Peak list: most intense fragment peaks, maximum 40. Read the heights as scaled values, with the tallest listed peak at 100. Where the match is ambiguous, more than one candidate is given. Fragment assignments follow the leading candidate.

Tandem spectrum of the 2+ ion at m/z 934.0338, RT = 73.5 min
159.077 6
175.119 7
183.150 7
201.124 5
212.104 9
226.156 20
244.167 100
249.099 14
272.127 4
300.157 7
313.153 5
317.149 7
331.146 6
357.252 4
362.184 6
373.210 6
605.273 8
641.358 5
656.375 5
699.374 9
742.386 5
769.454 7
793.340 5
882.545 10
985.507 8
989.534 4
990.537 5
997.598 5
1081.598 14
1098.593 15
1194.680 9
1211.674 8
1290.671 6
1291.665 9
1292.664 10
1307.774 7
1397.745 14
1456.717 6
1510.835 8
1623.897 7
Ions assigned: 159.077 = b2, 212.104 = b3-H2O, 226.156 = y2-H2O, 244.167 = y2, 300.157 = int(LAD), 313.153 = int(PTN), 317.149 = b4, 357.252 = y3, 699.374 = b14^2, 742.386 = b8, 985.507 = b10, 997.598 = y9, 1098.593 = b11, 1211.674 = b12, 1397.745 = b14, 1510.835 = b15, 1623.897 = b16
Call: ASASPTNLKDILADLIPK
Chance of being right: 0.99
Intensity explained: 59%
Taxon: Zalophus californianus
Order not fixed by the main ion series: A1-S2, A3-S4, P5-L8, A13-D14, P17-K18

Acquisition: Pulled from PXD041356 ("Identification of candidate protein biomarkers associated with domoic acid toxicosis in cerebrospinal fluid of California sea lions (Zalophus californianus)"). The sample originates from Zalophus californianus. The sample: material: cerebrospinal fluid; setting: stranded animals in rehabilitation, collected post-mortem. For digestion, trypsin was used. Mass spectrometer: Orbitrap Fusion Lumos.